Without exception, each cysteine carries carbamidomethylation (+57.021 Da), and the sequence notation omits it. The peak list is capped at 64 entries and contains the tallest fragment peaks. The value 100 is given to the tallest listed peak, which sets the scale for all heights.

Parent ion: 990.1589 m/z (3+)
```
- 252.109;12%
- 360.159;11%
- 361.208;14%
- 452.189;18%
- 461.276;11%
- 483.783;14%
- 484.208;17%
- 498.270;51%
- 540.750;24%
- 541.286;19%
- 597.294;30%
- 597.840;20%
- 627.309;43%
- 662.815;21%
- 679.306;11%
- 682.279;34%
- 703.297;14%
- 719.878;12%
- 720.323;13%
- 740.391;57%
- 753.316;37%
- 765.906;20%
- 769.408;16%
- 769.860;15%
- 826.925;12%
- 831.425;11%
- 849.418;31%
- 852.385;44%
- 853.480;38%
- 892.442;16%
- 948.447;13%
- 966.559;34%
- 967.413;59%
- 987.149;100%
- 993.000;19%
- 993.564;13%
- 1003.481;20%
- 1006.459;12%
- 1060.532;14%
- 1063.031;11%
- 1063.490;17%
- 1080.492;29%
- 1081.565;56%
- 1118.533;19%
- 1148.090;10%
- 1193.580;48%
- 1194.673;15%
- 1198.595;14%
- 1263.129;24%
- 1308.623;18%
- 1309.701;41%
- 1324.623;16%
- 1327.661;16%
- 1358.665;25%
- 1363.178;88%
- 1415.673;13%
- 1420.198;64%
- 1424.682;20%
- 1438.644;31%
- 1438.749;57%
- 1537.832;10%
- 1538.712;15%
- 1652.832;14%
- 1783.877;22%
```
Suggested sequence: GDIHQGPAVIGLAMVAMSEELGLDM[Oxidation]EIR
Est. probability: 60%
Peak labels: 1438.644: y12 | 849.418: y7 | 765.906: b16 2+ | 1060.532: b21 2+ | 679.306: y5 | 831.425: b17 2+

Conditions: Species: Arabidopsis thaliana. The sample: extract: IgG bead affinity purification, in-gel tryptic digest. Enzyme used for proteolysis: trypsin. Instrument | maXis.